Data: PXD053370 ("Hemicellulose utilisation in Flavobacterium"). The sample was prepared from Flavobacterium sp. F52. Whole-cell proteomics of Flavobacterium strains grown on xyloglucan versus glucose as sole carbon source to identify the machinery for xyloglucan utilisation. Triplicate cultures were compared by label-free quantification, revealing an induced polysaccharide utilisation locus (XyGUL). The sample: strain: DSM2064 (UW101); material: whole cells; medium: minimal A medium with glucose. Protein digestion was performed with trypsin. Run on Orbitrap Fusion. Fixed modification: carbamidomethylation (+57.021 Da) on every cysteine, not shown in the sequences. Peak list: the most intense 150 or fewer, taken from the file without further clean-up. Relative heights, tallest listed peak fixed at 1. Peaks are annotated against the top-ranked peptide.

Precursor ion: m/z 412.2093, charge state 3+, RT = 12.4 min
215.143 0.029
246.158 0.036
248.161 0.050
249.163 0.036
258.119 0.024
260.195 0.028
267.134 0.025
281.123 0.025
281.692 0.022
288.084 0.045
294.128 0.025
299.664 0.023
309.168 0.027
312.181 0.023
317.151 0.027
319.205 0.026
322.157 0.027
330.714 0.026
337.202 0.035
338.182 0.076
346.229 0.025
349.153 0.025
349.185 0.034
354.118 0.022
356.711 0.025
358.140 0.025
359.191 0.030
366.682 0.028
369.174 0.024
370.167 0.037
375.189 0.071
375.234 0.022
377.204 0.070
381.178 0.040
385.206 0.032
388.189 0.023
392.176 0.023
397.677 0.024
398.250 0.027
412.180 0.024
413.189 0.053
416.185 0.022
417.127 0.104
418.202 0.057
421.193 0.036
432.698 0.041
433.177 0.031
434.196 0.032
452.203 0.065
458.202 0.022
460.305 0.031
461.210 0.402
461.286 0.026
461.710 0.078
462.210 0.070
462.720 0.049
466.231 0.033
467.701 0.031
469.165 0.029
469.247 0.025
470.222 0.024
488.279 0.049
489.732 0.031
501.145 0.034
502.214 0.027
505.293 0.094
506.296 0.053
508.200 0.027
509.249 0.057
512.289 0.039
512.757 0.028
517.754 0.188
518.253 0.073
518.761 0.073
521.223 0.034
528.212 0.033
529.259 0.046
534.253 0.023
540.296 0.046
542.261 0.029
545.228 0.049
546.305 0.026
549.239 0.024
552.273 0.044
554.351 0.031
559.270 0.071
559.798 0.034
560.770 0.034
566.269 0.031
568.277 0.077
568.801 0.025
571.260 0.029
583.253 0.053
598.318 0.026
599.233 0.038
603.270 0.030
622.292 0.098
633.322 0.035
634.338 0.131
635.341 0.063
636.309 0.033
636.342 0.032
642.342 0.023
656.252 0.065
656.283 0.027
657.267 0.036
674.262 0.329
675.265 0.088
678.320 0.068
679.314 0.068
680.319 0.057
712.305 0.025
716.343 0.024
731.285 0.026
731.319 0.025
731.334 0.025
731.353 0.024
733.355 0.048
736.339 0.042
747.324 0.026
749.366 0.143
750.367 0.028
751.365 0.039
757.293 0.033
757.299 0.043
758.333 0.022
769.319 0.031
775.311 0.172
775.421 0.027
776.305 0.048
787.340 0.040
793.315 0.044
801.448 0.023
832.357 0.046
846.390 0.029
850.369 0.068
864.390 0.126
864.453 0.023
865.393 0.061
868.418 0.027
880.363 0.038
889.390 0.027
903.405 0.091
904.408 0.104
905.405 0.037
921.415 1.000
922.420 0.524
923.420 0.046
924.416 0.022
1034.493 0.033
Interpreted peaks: 921.415: y8, 922.420: y8 M+1, 461.210: y8++, 517.754: y9++, 749.366: y6, 634.338: y5, 864.390: y7, 417.127: internal-GDDE, 904.408: y8-H2O M+1, 505.293: y4, 903.405: y8-H2O, 461.710: y8++ M+1, 568.277: y10++, 518.253: y9++ M+1, 375.189: y6++, 559.270: y10-H2O++, 377.204: y3, 462.210: y8++ M+2, 452.203: y8-H2O++, 635.341: y5 M+1, 865.393: y7 M+1, 509.249: y9-NH3++, 506.296: y4 M+1, 248.161: y2, 488.279: y4-NH3, 923.420: y8 M+2, 288.084: internal-GDD, 432.698: y7++, 905.405: y8-H2O M+2, 421.193: b8-NH3++, 1034.493: y9, 636.342: y5 M+2, 359.191: y3-H2O, 846.390: y7-H2O, 750.367: y6 M+1, 502.214: internal-DEKE, 712.305: b7-H2O, 731.353: y6-H2O, 924.416: y8 M+3
Best hit: VTLGDDEKETK
Est. probability: 0.99
Calculated monoisotopic mass: 1233.6089 Da
Explained intensity: 50%
Bonds covered: 9 of 10
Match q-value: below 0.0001
Observed mass: 1233.606 Da
Order not shown by the fragments: T10-K11